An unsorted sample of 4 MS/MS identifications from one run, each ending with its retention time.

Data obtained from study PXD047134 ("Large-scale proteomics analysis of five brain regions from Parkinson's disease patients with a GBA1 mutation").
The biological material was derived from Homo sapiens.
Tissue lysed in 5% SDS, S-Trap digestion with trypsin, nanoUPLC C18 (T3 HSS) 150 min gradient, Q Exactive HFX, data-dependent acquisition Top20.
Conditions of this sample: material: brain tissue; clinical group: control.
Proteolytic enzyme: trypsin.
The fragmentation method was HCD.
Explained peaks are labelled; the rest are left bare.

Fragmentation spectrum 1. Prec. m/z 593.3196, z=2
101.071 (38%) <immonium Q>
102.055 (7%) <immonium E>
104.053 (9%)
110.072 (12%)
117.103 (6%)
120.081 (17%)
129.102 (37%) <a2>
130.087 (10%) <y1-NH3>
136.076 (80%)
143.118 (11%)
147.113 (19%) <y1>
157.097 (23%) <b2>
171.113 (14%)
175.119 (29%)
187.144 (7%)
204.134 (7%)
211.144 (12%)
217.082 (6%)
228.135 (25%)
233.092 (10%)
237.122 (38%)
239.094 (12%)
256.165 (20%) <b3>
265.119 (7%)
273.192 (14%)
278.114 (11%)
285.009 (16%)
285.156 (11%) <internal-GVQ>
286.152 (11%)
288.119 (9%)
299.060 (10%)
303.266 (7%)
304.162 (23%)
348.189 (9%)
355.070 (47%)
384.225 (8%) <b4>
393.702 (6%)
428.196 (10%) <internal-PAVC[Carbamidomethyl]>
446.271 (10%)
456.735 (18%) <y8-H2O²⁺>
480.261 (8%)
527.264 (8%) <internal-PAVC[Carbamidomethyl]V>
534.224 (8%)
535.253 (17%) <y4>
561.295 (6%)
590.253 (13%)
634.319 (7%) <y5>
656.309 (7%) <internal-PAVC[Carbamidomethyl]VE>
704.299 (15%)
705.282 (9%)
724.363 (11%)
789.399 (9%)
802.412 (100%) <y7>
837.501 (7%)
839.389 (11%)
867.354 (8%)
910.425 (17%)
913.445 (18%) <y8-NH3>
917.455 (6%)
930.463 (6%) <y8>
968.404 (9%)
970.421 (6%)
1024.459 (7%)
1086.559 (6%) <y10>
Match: VGVQPAVC[Carbamidomethyl]VEK [99%]
Probably mixed in: TYTDAMQTYNGNDER, charge 3, m/z 593.58; its peaks: 175.119 y1, 265.119 b2, 304.162 y2, 590.253 y5, 704.299 y6, 867.354 y7, 968.404 y8
tR = 66.9 min

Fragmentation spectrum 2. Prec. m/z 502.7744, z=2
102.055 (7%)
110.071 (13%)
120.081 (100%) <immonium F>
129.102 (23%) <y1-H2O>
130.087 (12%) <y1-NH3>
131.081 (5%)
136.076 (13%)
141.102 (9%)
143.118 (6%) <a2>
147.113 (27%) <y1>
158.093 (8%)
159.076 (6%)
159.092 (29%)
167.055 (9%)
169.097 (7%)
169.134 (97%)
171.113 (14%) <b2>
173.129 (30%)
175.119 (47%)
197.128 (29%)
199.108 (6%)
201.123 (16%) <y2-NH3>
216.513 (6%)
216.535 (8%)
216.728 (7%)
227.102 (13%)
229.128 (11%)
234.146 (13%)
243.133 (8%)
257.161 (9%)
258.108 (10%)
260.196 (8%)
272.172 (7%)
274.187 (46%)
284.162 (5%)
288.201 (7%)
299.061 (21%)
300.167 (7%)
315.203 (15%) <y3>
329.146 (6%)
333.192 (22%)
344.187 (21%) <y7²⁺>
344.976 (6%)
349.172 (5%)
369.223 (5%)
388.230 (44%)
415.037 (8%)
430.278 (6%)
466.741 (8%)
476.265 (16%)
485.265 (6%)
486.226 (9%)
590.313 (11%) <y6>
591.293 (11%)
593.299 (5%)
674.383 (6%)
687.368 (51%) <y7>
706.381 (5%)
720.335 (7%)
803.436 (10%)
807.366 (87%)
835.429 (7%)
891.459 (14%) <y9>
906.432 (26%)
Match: IGFPSTSPAK [99%]
tR = 74.5 min

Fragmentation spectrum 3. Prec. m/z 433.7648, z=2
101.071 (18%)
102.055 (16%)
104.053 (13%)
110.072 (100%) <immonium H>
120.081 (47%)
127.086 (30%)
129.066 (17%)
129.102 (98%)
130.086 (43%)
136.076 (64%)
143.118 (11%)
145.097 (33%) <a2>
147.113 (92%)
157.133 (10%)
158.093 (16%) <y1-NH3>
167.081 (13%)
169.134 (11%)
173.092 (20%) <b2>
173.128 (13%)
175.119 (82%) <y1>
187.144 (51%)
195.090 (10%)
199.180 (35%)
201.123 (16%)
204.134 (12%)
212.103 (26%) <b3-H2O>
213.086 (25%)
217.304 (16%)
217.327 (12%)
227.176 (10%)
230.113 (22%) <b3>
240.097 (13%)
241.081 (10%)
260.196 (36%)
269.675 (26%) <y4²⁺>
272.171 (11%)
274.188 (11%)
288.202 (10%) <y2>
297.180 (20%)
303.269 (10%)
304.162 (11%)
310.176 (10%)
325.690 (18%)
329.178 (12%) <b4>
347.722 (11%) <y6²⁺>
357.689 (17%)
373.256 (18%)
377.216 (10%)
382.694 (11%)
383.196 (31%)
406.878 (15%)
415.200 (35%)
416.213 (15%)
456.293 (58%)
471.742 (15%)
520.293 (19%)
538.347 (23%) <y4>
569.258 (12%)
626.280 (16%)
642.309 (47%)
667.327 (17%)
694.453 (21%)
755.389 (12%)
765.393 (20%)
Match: TAGVHIIR [95%]
tR = 45.1 min

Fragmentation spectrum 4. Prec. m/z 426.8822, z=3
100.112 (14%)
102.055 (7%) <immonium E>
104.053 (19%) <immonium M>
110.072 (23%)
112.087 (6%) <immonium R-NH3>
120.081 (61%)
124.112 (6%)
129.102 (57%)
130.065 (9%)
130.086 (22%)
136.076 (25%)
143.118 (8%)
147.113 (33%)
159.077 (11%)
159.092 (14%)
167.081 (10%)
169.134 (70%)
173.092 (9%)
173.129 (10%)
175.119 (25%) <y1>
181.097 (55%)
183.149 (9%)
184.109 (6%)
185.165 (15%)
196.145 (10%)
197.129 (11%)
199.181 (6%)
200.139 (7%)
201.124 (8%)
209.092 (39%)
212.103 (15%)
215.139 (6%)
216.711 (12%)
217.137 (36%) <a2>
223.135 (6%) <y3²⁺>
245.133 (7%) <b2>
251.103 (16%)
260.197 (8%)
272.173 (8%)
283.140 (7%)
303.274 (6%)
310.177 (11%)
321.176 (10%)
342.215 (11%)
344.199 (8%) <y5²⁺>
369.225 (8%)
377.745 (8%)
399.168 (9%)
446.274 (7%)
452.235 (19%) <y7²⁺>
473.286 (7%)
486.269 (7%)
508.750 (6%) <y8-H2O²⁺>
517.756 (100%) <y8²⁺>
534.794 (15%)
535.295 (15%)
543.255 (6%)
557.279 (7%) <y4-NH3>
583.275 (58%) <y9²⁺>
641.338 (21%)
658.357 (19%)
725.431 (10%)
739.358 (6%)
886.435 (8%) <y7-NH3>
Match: LMMSELENRR [99%]
tR = 78.0 min